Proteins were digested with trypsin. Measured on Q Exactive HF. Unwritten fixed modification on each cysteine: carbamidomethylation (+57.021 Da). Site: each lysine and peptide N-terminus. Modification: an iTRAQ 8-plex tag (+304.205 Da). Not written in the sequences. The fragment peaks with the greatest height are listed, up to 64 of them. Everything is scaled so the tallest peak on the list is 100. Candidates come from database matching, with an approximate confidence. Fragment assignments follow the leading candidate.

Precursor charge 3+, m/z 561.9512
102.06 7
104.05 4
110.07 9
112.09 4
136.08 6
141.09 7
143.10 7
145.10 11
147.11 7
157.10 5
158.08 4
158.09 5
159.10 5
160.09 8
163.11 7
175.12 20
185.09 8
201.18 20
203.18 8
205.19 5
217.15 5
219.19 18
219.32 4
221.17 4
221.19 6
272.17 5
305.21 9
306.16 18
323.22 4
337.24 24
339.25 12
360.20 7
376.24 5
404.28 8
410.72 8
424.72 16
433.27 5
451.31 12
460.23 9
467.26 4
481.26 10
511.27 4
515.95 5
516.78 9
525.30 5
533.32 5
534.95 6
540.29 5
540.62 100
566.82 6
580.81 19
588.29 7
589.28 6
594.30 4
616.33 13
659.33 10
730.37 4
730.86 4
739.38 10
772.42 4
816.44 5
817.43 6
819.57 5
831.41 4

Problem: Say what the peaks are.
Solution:
m/z 102.06: Imm-E
m/z 104.05: Imm-M
m/z 112.09: Imm-R-NH3
m/z 158.09: y1-NH3
m/z 175.12: y1
m/z 306.16: y2
m/z 360.20: b3 2+
m/z 424.72: b4 2+
m/z 460.23: y4-CH4SO
m/z 481.26: b5 2+
m/z 516.78: b6 2+
m/z 540.62: precursor-CH4SO 3+
m/z 580.81: b7 2+
m/z 588.29: y5-CH4SO
m/z 616.33: b8 2+
m/z 659.33: y6-CH4SO
m/z 772.42: y7-CH4SO
m/z 831.41: b4-NH3

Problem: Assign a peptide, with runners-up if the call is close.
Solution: REEELAQAM[Oxidation]MR
Reliability: 0.95
Also possible: REEELAQAMM[Oxidation]R, probability 0.05
The peaks do not settle the modification site.

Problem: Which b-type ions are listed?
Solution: b3, b4, b5, b6, b7 and b8.

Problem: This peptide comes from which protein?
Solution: Putative myosin heavy chain, non-muscle-like (C7M84_023302, A0A3R7MQU7), residues 617 to 627.

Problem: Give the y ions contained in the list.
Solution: y1 and y2.

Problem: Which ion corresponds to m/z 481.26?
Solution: It is b5 2+ at m/z 481.26: the first 5 residues (REEEL), charge 2+.